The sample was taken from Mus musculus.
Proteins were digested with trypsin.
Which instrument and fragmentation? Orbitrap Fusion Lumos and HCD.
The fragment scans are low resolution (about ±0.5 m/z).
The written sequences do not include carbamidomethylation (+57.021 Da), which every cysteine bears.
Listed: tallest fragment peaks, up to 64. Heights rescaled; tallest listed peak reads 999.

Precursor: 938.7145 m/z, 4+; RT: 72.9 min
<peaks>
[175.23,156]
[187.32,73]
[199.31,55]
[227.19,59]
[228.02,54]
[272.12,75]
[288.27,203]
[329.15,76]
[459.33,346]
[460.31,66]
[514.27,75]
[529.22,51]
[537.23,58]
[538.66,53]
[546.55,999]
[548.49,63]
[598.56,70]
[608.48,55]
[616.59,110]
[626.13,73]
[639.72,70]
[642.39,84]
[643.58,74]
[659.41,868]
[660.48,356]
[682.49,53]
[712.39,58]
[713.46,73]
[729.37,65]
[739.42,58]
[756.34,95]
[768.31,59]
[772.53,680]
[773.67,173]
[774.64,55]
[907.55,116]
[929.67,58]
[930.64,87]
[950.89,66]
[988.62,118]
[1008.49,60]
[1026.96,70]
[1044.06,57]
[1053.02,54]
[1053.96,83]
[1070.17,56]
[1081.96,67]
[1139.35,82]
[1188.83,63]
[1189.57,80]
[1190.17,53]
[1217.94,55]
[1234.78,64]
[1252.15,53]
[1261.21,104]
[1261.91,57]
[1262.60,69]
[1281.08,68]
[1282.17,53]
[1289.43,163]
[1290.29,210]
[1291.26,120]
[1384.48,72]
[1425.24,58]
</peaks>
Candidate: KEAESCDCLQGFQLTHSLGGGTGSGMGTLLISK(+43.01)IR (0.90)
PTMs: carbamylation on K33
Chemical formula: C156H259N47O54S3
Theoretical neutral mass: 3750.8128 Da
Mass error: +4.3 ppm
Share of listed intensity explained: 58%
Backbone bonds with an ion: 11 of 34
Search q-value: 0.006
Order not fixed by the main ion series: K1-A3, E4-F12, Q13-L18, G19-S24, M26-L29
Fragment annotation: 175.23 (y1), 288.27 (y2), 329.15 (b3), 459.33 (y3), 460.31 (y3 isotope), 546.55 (y4), 616.59 (y11++), 642.39 (y5-NH3), 659.41 (y5), 660.48 (y5 isotope), 713.46 (b12++), 772.53 (y6), 773.67 (y6 isotope), 1053.02 (b18++), 1252.15 (b24-H2O++), 1261.21 (b24++), 1289.43 (b25++), 1425.24 (b28-H2O++)